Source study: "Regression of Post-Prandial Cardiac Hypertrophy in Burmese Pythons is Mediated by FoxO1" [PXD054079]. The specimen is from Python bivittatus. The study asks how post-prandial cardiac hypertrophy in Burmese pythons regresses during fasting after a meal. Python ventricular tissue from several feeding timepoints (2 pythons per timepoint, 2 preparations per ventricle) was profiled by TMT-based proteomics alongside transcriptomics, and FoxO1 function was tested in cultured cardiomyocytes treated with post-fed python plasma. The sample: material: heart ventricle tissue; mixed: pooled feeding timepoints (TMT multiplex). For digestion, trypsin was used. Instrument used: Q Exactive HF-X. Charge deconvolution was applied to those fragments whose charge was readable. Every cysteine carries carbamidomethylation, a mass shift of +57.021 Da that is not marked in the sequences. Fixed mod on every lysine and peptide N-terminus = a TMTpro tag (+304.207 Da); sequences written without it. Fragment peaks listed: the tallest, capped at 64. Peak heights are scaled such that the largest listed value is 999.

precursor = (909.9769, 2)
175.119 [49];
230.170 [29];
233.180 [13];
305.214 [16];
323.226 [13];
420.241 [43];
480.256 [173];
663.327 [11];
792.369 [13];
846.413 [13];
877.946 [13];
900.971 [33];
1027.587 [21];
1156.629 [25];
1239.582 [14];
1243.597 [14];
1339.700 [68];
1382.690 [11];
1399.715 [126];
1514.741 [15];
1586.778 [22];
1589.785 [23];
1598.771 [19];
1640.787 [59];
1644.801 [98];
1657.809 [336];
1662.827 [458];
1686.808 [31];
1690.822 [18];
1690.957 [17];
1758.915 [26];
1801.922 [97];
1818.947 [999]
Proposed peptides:
- DNEEKDSAFR | 0.99
Elemental formula: C65[13C]14H125N17[15N]4O27
Theoretical neutral mass: 1817.9405 Da
Precursor error: -0.7 ppm
Intensity explained: 54%
Bonds covered: 5 of 9
Measured neutral mass: 1817.939 Da
Order taken from the database: N2-E3, K5-D6, S7-F9
Fragment ions:
175.119: y1
305.214: whole tag
420.241: b1
480.256: y4
663.327: b3
792.369: b4
900.971: prec-H2O++
1027.587: y6
1156.629: y7
1339.700: b6
1382.690: y9-NH3
1399.715: y9
1818.947: prec